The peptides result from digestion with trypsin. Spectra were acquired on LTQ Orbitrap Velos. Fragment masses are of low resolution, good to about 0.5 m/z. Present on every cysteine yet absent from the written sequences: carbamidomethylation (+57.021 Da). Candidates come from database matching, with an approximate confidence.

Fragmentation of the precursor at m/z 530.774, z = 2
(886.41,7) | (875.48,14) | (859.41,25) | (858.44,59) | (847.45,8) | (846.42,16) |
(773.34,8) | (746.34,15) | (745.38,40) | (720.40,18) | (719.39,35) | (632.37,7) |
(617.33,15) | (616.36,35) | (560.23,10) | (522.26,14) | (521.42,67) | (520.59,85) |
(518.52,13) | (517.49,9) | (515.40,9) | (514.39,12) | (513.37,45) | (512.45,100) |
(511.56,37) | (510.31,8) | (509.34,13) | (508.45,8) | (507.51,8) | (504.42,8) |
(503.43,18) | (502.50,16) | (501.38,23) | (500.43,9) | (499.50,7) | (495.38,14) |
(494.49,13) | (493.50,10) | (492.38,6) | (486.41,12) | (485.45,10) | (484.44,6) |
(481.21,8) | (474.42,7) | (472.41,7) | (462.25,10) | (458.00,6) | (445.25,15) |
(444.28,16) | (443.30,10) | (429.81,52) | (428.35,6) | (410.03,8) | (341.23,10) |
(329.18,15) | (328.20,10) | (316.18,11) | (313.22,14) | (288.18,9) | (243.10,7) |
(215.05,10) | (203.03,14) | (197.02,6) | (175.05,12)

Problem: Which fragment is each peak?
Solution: 858.44 = y8, 429.81 = y8++, 745.38 = y7, 616.36 = y6, 859.41 = y8 isotope, 501.38 = y5, 444.28 = y4, 445.25 = b4, 746.34 = y7 isotope, 495.38 = y9++, 203.03 = b2, 175.05 = a2 or y1, 316.18 = b3, 560.23 = b5, 288.18 = y2 or a3, 773.34 = b8, 886.41 = b9, 484.44 = y5-NH3

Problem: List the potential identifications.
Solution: AMLEDGGVIR - 99%

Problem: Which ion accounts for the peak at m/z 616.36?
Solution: That's y6 at m/z 616.36, in other words the last 6 residues (DGGVIR), charge 1+.

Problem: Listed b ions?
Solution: b2, b3, b4, b5, b8 and b9.

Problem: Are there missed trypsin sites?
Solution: No.

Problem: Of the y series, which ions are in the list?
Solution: y4, y5, y6, y7, y8 and y9.